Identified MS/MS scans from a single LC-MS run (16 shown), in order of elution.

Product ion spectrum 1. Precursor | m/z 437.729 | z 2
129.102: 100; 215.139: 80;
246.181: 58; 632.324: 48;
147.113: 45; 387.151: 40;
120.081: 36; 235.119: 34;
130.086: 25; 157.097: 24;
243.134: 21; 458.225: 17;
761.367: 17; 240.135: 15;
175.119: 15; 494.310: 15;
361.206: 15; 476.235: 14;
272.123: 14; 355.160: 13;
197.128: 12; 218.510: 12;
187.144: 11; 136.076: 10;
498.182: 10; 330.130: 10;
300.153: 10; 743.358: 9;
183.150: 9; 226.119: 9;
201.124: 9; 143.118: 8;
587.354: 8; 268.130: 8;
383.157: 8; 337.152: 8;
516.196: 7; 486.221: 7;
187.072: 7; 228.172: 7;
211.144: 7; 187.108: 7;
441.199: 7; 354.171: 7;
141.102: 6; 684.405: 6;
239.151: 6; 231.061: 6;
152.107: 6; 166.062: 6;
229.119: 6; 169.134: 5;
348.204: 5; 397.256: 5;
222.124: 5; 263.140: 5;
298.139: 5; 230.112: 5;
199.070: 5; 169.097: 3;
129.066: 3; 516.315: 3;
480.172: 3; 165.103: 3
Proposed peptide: LEGVDDVK
Match confidence: 0.99
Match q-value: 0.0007
Annotation: y1 (147.11), y2 (246.18), y3 (361.21), y4 (476.24), y6 (632.32), y7 (761.37), b2 (243.13), b3 (300.15), y1-H2O (129.10), y1-NH3 (130.09), y2-H2O (228.17), y4-H2O (458.23), y7-H2O (743.36), a2 (215.14), internal-GVD (272.12), internal-VDD (330.13), internal-GVDD (387.15)

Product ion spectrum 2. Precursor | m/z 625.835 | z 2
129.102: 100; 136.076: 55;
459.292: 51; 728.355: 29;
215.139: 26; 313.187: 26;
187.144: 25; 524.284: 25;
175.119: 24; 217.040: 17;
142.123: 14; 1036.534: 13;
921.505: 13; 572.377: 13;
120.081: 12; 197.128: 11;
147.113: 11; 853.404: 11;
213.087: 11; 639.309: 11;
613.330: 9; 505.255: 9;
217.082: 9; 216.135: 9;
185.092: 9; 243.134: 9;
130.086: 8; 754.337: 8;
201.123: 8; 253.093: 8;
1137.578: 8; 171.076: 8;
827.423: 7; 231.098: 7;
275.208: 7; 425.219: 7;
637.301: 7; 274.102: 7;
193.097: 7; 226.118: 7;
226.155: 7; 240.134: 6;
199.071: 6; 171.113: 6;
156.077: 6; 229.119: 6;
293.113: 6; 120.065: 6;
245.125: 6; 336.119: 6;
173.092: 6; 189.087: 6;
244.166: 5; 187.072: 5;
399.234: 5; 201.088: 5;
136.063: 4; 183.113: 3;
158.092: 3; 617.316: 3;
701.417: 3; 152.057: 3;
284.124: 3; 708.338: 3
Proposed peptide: ITDGYELPSKK
Match confidence: 0.99
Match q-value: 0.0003
Annotation: y1 (147.11), y2 (275.21), y4 (459.29), y5 (572.38), y6 (701.42), y8 (921.51), y9 (1036.53), y10 (1137.58), b2 (215.14), y1-H2O (129.10), y1-NH3 (130.09), b2-H2O (197.13), a2 (187.14), prec-NH3++ (617.32), internal-TDG (274.10), internal-PSK (313.19), internal-DGY (336.12), immonium Y (136.08)

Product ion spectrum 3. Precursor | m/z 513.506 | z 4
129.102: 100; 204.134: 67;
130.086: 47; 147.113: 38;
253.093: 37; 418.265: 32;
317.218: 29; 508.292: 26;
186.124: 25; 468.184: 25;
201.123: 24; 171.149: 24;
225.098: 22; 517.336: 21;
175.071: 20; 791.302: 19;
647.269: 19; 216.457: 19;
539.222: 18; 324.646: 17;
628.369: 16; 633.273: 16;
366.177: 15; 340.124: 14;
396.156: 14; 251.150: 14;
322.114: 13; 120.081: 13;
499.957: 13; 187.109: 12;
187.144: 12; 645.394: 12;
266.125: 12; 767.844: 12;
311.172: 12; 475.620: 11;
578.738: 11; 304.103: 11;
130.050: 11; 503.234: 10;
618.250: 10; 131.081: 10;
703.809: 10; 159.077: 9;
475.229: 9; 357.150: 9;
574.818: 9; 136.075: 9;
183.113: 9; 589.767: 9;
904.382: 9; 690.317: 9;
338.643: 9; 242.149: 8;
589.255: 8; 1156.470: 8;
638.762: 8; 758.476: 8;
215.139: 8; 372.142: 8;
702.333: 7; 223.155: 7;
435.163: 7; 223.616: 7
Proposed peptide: DSHQAHDIHDHLQVTLGK
Match confidence: 0.99
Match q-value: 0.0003
Annotation: y1 (147.11), y2 (204.13), y3 (317.22), y4 (418.27), y5 (517.34), y6 (645.39), y7 (758.48), b3 (340.12), b4 (468.18), b5 (539.22), b6++ (338.64), b7 (791.30), b7++ (396.16), b8 (904.38), b10 (1156.47), b10++ (578.74), b11++ (647.27), b12++ (703.81), b13++ (767.84), y1-H2O (129.10), y1-NH3 (130.09), y2-H2O (186.12), y2-NH3 (187.11), y4-NH3++ (201.12), y6-NH3 (628.37), b3-H2O (322.11), b11-NH3++ (638.76), a2 (175.07), internal-TL-CO (187.14), internal-TL (215.14), internal-IH-CO (223.16), internal-SH (225.10), internal-LQ (242.15), internal-IH (251.15), internal-HD (253.09), internal-HQ (266.13), internal-HDI (366.18), internal-HDIH (503.23)

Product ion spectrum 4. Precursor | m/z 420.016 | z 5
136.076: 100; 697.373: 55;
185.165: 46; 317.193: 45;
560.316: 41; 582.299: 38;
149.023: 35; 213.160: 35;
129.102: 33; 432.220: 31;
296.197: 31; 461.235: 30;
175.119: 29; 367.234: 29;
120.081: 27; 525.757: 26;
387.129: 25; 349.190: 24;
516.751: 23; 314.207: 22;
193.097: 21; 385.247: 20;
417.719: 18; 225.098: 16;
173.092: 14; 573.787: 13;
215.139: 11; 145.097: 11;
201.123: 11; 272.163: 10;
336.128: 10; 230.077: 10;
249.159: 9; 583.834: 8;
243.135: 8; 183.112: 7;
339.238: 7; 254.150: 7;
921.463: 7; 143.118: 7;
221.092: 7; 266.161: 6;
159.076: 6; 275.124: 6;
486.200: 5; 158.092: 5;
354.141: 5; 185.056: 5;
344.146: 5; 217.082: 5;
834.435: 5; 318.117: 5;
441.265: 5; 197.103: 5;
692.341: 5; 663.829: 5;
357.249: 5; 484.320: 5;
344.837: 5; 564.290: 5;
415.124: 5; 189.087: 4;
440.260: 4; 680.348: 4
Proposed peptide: LVTAVNDGYLESHHKDAAR
Match confidence: 0.99
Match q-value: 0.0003
Annotation: y1 (175.12), y3 (317.19), y4 (432.22), y5 (560.32), y6 (697.37), y6++ (349.19), y7 (834.44), y7++ (417.72), y8 (921.46), y8++ (461.24), y9++ (525.76), y10++ (582.30), y11++ (663.83), y12++ (692.34), b2 (213.16), b3 (314.21), b4 (385.25), y1-NH3 (158.09), y6-NH3 (680.35), y9-H2O++ (516.75), y10-NH3++ (573.79), b3-H2O (296.20), b4-H2O (367.23), a2 (185.17), a4 (357.25), internal-TA-CO (145.10), internal-TA (173.09), internal-VT-H2O (183.11), internal-ES-CO (189.09), internal-GY-CO (193.10), internal-SH-CO (197.10), internal-VT (201.12), internal-LE-CO (215.14), internal-ES (217.08), internal-GY (221.09), internal-SH (225.10), internal-ND (230.08), internal-LE (243.14), internal-VTA-H2O (254.15), internal-HK (266.16), internal-VTA (272.16), internal-HH (275.12), internal-ESH-H2O (336.13), internal-ESH (354.14), immonium Y (136.08)

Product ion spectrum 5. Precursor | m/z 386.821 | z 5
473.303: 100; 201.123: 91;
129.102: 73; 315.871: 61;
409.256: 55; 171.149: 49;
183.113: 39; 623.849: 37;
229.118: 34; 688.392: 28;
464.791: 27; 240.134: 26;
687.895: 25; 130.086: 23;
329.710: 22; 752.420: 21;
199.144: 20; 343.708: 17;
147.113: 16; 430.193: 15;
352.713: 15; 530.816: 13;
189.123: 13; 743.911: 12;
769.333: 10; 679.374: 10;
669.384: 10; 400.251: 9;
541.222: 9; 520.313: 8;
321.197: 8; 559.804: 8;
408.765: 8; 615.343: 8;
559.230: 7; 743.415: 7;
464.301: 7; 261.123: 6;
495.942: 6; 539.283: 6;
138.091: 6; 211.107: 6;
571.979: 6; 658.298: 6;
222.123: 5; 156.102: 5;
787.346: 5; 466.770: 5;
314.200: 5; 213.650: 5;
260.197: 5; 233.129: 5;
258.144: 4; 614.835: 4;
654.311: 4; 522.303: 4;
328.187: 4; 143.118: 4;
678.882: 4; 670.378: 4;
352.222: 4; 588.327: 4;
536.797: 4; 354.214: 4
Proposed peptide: VVEVEKADDIRRPYIK
Match confidence: 0.99
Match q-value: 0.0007
Annotation: y1 (147.11), y2 (260.20), y4 (520.31), y7++ (473.30), y7+++ (315.87), y8++ (530.82), y8+++ (354.21), y9++ (588.33), y10++ (623.85), y11++ (687.90), y12++ (752.42), b2 (199.14), b3 (328.19), y1-H2O (129.10), y1-NH3 (130.09), y7-NH3++ (464.79), y8-NH3++ (522.30), y12-H2O++ (743.42), y12-NH3++ (743.91), a2 (171.15), internal-VE-CO (201.12), internal-VE-H2O (211.11), internal-VE (229.12), internal-PY-CO (233.13), internal-EK-H2O (240.13), internal-EK (258.14), internal-PY (261.12), internal-KADD (430.19), y11++ iso1 (688.39)

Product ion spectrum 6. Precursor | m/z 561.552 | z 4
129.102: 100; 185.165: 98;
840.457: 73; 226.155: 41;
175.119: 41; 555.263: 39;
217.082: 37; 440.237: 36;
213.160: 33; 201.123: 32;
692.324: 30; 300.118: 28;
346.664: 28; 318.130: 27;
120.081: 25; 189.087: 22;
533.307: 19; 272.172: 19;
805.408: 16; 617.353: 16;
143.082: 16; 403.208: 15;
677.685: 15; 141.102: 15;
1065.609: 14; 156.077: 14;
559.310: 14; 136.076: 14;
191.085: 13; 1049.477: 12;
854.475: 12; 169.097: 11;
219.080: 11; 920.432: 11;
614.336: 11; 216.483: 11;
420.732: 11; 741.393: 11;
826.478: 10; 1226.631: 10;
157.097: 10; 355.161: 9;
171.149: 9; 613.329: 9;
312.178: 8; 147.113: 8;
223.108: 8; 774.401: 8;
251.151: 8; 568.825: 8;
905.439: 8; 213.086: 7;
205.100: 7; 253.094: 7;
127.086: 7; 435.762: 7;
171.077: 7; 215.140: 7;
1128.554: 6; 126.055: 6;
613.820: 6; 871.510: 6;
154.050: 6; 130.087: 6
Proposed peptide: LVVIERDQLKEDLHDQHR
Match confidence: 0.99
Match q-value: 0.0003
Annotation: y1 (175.12), y2 (312.18), y3 (440.24), y4 (555.26), y5 (692.32), y5++ (346.66), y6 (805.41), y6++ (403.21), y7 (920.43), y8 (1049.48), y16+++ (677.69), b2 (213.16), a2 (185.17)

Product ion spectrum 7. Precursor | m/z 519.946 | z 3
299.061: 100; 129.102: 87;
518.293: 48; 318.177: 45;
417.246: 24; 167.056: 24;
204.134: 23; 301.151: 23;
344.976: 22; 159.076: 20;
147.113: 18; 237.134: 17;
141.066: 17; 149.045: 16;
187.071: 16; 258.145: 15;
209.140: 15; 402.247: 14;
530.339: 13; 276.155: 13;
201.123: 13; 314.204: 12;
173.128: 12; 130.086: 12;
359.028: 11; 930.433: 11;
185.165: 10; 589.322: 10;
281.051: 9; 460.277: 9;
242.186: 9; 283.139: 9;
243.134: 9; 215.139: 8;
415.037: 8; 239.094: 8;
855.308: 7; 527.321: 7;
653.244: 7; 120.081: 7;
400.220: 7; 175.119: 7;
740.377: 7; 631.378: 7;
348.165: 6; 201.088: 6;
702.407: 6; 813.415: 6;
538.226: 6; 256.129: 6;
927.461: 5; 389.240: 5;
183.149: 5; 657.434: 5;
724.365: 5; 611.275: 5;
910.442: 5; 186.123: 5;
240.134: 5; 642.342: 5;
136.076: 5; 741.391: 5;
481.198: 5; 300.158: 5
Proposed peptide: GEIKVDGNNLTVNGK
Match confidence: 0.99
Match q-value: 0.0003
Annotation: y1 (147.11), y2 (204.13), y3 (318.18), y4 (417.25), y5 (518.29), y6 (631.38), b2 (187.07), b3 (300.16), b5 (527.32), b6 (642.34), b8 (813.42), b9 (927.46), y1-H2O (129.10), y1-NH3 (130.09), y2-H2O (186.12), y3-NH3 (301.15), y4-NH3 (400.22), a2 (159.08)

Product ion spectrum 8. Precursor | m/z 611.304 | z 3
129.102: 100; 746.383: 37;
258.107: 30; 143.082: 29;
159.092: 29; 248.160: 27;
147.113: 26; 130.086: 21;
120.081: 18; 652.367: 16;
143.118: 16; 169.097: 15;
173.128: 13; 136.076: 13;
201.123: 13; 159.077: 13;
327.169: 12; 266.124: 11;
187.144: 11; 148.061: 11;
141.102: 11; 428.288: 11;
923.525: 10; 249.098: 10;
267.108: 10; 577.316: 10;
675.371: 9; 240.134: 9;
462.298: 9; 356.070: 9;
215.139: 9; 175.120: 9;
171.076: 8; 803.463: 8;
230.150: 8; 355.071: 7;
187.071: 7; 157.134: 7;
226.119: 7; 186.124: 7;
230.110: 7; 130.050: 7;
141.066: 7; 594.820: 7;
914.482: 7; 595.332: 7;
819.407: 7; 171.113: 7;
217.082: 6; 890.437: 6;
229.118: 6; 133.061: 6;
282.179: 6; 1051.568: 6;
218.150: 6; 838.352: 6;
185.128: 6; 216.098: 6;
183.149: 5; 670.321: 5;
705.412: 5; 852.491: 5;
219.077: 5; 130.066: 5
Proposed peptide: AADAWEHQAFKDTITK
Match confidence: 0.99
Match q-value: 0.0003
Annotation: y1 (147.11), y2 (248.16), y4 (462.30), y5 (577.32), y6 (705.41), y7 (852.49), y8 (923.53), y9 (1051.57), y10++ (594.82), b2 (143.08), b3 (258.11), y1-H2O (129.10), y1-NH3 (130.09), y2-H2O (230.15), a3 (230.11), immonium F (120.08), immonium W (159.09)

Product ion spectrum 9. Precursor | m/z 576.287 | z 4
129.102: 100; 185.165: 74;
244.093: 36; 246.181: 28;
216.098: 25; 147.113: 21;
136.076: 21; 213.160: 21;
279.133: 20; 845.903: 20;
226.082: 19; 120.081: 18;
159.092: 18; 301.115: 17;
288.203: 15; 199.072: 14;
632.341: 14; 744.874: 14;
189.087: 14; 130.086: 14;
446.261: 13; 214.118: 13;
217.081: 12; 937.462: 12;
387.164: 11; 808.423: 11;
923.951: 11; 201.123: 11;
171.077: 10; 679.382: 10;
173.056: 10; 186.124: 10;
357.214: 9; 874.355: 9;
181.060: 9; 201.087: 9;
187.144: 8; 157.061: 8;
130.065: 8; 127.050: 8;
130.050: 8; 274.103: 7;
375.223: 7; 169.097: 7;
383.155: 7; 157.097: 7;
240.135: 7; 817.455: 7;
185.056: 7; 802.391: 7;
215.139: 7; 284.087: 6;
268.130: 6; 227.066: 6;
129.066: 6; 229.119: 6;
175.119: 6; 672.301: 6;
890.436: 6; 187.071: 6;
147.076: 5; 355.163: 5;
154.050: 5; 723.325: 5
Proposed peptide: IVNEGVSDAVDRDDGKWAEVK
Match confidence: 0.99
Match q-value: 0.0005
Annotation: y1 (147.11), y2 (246.18), y3 (375.22), y4 (446.26), y5 (632.34), y7 (817.46), y13++ (744.87), y14++ (802.39), y15++ (845.90), y17++ (923.95), b2 (213.16), y1-H2O (129.10), y1-NH3 (130.09), y3-H2O (357.21), a2 (185.17), internal-SDA (274.10), internal-NEG (301.12), internal-DRD (387.16), immonium W (159.09)

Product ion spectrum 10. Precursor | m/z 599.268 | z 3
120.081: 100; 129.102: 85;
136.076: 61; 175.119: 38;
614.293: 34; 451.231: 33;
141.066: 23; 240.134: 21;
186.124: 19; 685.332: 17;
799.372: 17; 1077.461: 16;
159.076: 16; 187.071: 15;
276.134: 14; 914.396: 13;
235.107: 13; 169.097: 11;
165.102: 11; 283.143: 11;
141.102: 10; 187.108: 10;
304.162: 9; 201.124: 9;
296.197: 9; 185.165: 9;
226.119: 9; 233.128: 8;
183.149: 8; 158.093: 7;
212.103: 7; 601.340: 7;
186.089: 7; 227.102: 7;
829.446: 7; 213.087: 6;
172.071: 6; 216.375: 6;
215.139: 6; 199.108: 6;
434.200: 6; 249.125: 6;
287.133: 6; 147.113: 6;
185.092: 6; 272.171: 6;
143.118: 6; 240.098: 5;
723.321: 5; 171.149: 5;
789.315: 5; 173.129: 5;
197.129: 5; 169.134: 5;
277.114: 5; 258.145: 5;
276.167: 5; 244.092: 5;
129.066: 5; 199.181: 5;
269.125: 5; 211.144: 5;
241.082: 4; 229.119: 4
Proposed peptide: ADFQEKYDNAYFER
Match confidence: 0.99
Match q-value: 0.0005
Annotation: y1 (175.12), y2 (304.16), y3 (451.23), y3++ (226.12), y4 (614.29), y5 (685.33), y6 (799.37), y7 (914.40), y8 (1077.46), b2 (187.07), y1-NH3 (158.09), y2-NH3 (287.13), y3-NH3 (434.20), y11-NH3++ (723.32), a2 (159.08), internal-NA (186.09), internal-AY (235.11), internal-EK-H2O (240.13), internal-EK (258.15), internal-FQ (276.13), immonium F (120.08), immonium Y (136.08)

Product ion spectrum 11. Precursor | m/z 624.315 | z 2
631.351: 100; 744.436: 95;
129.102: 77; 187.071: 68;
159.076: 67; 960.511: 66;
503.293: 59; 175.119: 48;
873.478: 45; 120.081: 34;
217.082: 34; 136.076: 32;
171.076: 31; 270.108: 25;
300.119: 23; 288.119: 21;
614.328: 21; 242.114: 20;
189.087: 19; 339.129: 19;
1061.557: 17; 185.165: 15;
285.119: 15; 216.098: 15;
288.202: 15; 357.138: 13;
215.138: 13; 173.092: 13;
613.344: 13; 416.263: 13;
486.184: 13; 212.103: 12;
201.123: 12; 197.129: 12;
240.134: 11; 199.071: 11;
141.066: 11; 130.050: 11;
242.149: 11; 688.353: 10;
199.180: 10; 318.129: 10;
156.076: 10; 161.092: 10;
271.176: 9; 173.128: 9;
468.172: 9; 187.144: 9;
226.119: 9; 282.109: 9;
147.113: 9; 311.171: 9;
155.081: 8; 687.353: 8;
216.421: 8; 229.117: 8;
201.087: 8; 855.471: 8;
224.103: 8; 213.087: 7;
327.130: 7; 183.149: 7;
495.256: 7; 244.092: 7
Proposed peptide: DATSEIQSQLR
Match confidence: 0.99
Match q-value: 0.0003
Annotation: y1 (175.12), y2 (288.20), y3 (416.26), y4 (503.29), y5 (631.35), y6 (744.44), y7 (873.48), y8 (960.51), y9 (1061.56), b2 (187.07), b3 (288.12), y2-NH3 (271.18), y5-H2O (613.34), y5-NH3 (614.33), y7-H2O (855.47), b3-H2O (270.11), b4-H2O (357.14), b5-H2O (486.18), a2 (159.08), internal-AT-H2O (155.08), internal-TS-CO (161.09), internal-TS-H2O (171.08), internal-AT (173.09), internal-TS (189.09), internal-SE-H2O (199.07), internal-QS (216.10), internal-SE (217.08), internal-IQ (242.15), internal-TSE-H2O (300.12), internal-TSE (318.13)

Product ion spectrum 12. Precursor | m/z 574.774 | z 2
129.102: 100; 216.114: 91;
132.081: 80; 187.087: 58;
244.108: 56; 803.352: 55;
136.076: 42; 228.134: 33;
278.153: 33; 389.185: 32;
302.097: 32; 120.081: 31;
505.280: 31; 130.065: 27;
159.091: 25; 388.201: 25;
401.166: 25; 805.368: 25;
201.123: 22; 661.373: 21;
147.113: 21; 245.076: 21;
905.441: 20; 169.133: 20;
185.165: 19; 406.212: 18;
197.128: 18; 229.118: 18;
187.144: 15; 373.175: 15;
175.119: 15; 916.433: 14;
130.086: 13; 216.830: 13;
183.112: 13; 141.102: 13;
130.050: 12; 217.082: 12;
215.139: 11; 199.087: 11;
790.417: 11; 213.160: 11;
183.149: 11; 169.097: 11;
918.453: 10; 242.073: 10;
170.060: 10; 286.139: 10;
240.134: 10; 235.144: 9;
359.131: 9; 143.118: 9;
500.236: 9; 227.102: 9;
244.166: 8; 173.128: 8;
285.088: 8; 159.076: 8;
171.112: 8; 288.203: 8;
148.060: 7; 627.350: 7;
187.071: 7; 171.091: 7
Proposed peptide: GWDEGVVQMK
Match confidence: 0.99
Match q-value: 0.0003
Annotation: y1 (147.11), y2 (278.15), y3 (406.21), y4 (505.28), y6 (661.37), y7 (790.42), y8 (905.44), b2 (244.11), b3 (359.13), y1-H2O (129.10), y1-NH3 (130.09), y3-H2O (388.20), y3-NH3 (389.19), a2 (216.11), internal-EGV (286.14), internal-DEG (302.10), internal-DEGV (401.17), immonium W (159.09)

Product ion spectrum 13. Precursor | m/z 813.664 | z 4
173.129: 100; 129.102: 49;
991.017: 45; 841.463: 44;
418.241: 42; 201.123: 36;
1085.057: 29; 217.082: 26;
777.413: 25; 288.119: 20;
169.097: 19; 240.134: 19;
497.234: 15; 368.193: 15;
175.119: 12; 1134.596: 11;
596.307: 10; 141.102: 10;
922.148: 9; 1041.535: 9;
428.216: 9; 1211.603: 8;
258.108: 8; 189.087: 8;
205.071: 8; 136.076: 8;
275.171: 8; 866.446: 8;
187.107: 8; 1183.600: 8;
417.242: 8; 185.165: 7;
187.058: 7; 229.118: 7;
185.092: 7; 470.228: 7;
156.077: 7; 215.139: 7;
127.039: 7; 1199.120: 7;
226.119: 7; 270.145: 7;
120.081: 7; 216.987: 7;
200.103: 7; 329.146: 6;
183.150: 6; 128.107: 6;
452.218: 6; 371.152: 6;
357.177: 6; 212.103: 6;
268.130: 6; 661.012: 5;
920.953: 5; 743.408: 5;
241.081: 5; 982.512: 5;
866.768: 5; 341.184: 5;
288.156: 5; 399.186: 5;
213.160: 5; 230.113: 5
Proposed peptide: TVSEAPAAQEVSTPSDKPNPFGAARPIDTAAR
Match confidence: 0.90
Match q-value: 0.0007
Annotation: y1 (175.12), y4 (418.24), y7 (743.41), y15++ (777.41), y16++ (841.46), y19++ (991.02), y19+++ (661.01), y20++ (1041.54), y21++ (1085.06), y22++ (1134.60), y23++ (1199.12), y27+++ (922.15), b2 (201.12), b3 (288.16), y19-NH3++ (982.51), b3-H2O (270.15), b4-H2O (399.19), b5-H2O (470.23), a2 (173.13), internal-AP-CO (141.10), internal-AP (169.10), internal-PS (185.09), internal-VS (187.11), internal-ST (189.09), internal-AQ (200.10), internal-PN (212.10), internal-SE (217.08), internal-EV (229.12), internal-QE-CO (230.11), internal-APA (240.13), internal-QE (258.11), internal-SEA (288.12), internal-AQE (329.15), internal-DKP (341.18), internal-QEV (357.18), internal-PAAQ (368.19), internal-AQEV (428.22), internal-PAAQE (497.23), internal-PAAQEV (596.31), immonium F (120.08)

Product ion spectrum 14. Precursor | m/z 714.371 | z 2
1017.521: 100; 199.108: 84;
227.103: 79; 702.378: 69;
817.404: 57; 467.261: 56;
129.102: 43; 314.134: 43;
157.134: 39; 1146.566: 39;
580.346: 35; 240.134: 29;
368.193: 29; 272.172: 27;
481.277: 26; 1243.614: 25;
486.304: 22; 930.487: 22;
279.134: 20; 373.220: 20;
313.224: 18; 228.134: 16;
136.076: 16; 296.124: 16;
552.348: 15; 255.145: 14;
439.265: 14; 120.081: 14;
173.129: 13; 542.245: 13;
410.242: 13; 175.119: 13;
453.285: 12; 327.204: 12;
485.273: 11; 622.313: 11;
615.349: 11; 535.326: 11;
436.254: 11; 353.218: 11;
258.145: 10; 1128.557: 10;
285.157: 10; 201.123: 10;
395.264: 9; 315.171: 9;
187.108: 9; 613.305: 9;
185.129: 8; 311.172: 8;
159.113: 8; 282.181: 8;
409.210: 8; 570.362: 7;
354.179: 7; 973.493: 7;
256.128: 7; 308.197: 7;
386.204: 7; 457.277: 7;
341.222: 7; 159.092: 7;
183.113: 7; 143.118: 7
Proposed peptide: AIPESLDSEITPR
Match confidence: 0.99
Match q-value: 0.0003
Annotation: y1 (175.12), y2 (272.17), y3 (373.22), y4 (486.30), y5 (615.35), y6 (702.38), y7 (817.40), y7++ (409.21), y8 (930.49), y9 (1017.52), y10 (1146.57), y11 (1243.61), y11++ (622.31), b2 (185.13), b3 (282.18), y2-NH3 (255.15), y10-H2O (1128.56), y11-H2O++ (613.31), a2 (157.13), internal-PES-H2O (296.12), internal-PES (314.13), internal-PESLD (542.25)

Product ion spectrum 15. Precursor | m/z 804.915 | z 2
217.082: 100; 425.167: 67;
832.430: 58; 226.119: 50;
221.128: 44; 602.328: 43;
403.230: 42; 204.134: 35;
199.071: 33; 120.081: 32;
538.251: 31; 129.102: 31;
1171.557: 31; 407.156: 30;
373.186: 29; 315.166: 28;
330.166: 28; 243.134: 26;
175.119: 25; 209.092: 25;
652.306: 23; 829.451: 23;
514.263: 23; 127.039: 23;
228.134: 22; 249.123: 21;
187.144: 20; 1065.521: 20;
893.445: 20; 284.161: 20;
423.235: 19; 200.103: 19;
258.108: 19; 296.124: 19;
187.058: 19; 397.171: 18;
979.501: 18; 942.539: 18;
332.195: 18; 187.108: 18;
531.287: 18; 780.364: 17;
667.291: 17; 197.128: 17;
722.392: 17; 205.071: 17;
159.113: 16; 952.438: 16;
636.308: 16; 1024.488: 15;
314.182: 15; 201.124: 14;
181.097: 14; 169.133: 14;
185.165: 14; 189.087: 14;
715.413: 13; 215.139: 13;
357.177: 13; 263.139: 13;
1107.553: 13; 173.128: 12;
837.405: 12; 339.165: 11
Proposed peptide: (-17.03)-QPSELELNIAQAQGK
Match confidence: 0.99
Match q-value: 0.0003
Annotation: y2 (204.13), y3 (332.20), y4 (403.23), y5 (531.29), y6 (602.33), y7 (715.41), y8 (829.45), y9 (942.54), b2 (209.09), b3 (296.12), b4 (425.17), b5 (538.25), b6 (667.29), y1-H2O (129.10), y2-NH3 (187.11), y3-H2O (314.18), y3-NH3 (315.17), y5-NH3 (514.26), b4-H2O (407.16), a2 (181.10), a4 (397.17), internal-SEL (330.17), internal-ELN-H2O (339.17), internal-ELN (357.18)
Apparently also in the isolation window: TFTTVADNQQTVQFPVFQGER, 3+, precursor 805.06. Ions: y1 (175.12), b2 (249.12), y5 (636.31), y7 (832.43), y8 (979.50), y9 (1107.55)

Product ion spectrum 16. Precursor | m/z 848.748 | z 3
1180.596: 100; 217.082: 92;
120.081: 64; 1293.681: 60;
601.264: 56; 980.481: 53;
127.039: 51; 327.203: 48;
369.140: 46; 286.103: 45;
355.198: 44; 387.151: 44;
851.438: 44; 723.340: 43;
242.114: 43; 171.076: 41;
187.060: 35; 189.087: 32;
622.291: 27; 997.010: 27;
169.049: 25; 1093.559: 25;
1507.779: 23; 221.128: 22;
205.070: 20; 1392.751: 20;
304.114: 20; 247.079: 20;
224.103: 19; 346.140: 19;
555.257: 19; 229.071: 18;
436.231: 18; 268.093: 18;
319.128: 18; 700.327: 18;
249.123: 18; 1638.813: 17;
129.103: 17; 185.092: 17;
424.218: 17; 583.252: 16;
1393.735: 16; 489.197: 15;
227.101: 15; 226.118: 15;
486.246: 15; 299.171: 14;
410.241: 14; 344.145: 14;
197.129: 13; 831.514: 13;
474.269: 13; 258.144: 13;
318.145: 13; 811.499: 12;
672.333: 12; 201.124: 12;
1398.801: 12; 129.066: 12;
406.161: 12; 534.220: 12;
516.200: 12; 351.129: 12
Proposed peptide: TDSTFPSGLMDVISIEKTGENFR
Match confidence: 0.99
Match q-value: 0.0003
Annotation: y3 (436.23), y5 (622.29), y6 (723.34), y7 (851.44), y8 (980.48), y9 (1093.56), y10 (1180.60), y11 (1293.68), y12 (1392.75), y13 (1507.78), y14 (1638.81), y18++ (997.01), b2 (217.08), b3 (304.11), b3-H2O (286.10), b4-H2O (387.15), b5-H2O (534.22), a2 (189.09), internal-PS (185.09), internal-IS (201.12), internal-TF-CO (221.13), internal-PSG-H2O (224.10), internal-PSG (242.11), internal-TF (249.12), internal-EK (258.14), internal-MDV (346.14), internal-PSGL (355.20), internal-PSGLMD (601.26), immonium F (120.08)

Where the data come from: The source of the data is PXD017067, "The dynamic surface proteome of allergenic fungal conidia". Live conidia washed in ammonium bicarbonate, shaved with trypsin for 5 min, filtered and dried; secreted proteins purified by C4 SPE and digested. Nano-RSLC C18 reversed-phase, Q Exactive Plus/HF, positive mode, Top10 DDA with HCD. Sample details: organism: Alternaria alternata; material: resting conidia. Digestion of the proteins employed trypsin.